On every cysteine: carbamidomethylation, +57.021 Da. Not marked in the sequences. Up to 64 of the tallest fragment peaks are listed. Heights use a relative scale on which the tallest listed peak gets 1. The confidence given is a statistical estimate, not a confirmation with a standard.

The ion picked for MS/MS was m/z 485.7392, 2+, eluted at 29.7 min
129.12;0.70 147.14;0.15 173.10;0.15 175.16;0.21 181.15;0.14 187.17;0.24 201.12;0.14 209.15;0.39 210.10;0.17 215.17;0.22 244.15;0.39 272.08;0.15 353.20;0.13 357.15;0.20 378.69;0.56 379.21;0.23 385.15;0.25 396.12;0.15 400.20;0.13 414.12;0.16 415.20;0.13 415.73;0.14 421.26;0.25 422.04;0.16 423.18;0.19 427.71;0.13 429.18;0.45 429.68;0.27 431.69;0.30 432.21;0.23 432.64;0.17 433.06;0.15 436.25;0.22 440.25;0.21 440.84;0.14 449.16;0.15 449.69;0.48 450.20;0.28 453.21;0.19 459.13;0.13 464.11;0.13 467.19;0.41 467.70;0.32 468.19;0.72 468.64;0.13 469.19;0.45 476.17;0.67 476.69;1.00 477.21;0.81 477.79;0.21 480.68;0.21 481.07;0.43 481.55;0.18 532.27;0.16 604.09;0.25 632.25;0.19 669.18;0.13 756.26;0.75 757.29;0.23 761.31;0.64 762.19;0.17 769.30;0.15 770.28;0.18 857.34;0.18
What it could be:
#1 LTSGGHENR, fairly high
Precursor error: +1.1 ppm; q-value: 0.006
Ion assignments:
476.69 prec-H2O²⁺
756.26 y7
378.69 y7²⁺
429.18 y8²⁺
187.17 a2
757.29 y7 isotope
215.17 b2
175.16 y1
857.34 y8
400.20 y3-H2O
669.18 y6

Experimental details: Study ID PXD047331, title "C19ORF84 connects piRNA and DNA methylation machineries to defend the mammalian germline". Source organism: Mus musculus. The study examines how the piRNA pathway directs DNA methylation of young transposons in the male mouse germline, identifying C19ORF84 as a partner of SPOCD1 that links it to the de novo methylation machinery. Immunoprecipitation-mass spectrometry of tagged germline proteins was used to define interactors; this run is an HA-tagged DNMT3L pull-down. Digestion protease: trypsin. Which instrument and fragmentation? Orbitrap Fusion Lumos and HCD. MS2 resolution: low (0.5 m/z tolerance).